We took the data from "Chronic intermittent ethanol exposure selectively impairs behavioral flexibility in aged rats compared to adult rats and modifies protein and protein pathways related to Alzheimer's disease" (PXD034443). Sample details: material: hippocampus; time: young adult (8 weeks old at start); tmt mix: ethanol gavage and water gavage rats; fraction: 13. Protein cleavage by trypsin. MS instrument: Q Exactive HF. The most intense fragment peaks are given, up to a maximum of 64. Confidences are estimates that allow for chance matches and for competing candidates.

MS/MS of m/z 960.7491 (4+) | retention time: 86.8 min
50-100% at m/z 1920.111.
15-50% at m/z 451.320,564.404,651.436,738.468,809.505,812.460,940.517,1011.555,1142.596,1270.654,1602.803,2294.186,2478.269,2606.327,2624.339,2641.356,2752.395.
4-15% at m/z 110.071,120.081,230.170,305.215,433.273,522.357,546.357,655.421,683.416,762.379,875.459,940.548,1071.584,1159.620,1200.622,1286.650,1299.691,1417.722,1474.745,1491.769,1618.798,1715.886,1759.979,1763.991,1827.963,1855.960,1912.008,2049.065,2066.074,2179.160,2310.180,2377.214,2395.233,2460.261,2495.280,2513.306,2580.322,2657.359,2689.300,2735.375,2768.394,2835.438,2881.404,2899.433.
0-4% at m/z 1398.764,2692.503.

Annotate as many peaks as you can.
y1 +K(+304.21) = 451.320, y2 +L = 564.404, y3 +S = 651.436, y4 +S = 738.468, y5 +A = 809.505, y6 +M = 940.548, b1 +(+304.21)-Q = 433.273, b2 +L = 546.357, b3 +H = 683.416, b4 +E = 812.460, b5 +Q = 940.517, b6 +A = 1011.555, b7 +M = 1142.596, b8 +Q = 1270.654, b9 +F = 1417.722, b10 +G = 1474.745, b11 +Q = 1602.803, b12 +L = 1715.886, b14-H2O = 1912.008, b15-H2O = 2049.065, b21-H2O = 2735.375, a3 = 655.421, imm. H = 110.071, imm. F = 120.081, tag ion = 305.215

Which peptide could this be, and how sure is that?
(+304.21)-QLHEQAMQFGQLLTHLDTTQQM(+15.99)MASSLK(+304.21) - very likely

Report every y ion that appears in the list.
y1, y2, y3, y4, y5 and y6.

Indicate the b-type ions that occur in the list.
b1, b2, b3, b4, b5, b6, b7, b8, b9, b10, b11 and b12.

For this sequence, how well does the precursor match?
+0.2 ppm, based on a calculated m/z of 960.7489.

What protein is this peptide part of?
Dynactin subunit 2 (Dctn2, Q6AYH5), residues 339 to 366.